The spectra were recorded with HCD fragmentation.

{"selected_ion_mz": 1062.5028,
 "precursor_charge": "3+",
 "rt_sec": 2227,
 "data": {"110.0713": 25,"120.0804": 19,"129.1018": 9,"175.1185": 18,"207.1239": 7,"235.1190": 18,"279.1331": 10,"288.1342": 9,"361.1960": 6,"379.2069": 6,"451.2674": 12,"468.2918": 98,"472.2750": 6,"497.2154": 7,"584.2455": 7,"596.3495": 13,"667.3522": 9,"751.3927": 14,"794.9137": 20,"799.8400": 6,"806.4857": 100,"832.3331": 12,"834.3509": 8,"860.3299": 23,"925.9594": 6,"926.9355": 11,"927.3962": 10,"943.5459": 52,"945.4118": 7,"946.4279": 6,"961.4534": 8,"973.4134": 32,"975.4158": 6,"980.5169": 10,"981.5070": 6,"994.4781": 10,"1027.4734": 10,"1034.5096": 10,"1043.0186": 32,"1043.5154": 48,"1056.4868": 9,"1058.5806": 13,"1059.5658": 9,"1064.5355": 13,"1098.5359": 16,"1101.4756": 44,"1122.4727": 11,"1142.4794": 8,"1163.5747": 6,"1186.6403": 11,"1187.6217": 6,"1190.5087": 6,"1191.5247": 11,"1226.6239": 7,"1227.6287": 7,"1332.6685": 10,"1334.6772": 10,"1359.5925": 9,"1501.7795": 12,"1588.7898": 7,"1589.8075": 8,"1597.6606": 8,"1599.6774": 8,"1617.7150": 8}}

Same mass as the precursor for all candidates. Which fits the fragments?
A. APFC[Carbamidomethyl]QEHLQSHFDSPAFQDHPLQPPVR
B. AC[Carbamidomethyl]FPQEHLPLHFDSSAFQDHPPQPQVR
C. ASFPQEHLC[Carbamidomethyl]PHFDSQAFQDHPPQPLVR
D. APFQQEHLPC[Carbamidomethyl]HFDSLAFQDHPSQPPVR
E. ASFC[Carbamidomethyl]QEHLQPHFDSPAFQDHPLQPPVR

E; ASFC[Carbamidomethyl]QEHLQPHFDSPAFQDHPLQPPVR.

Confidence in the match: 99%
Peak labels: {"imm H": 110.07, "imm F": 120.08, "y1": 175.12, "internal PH-CO": 207.12, "internal PH": 235.12, "b3-H2O": 288.13, "internal HLQ": 379.21, "y4-NH3": 451.27, "y4": 468.29, "y8^2": 472.28, "internal PHFD": 497.22, "internal PHFDS": 584.25, "y5": 596.35, "y11^2": 667.35, "y13^2": 751.39, "y14^2": 794.91, "y7": 806.49, "a7": 832.33, "b14-NH3^2": 834.35, "b7": 860.33, "y16^2": 925.96, "y8": 943.55, "b8": 973.41, "y17^2": 994.48, "y18-NH3^2": 1034.51, "y18^2": 1043.02, "y18^2+i": 1043.52, "precursor-H2O^3": 1056.49, "y9": 1058.58, "y19-NH3^2": 1098.54, "b9": 1101.48, "y20^2": 1163.57, "y10": 1186.64, "b20^2": 1190.51, "b23^2": 1359.59, "y13": 1501.78, "b13": 1597.66}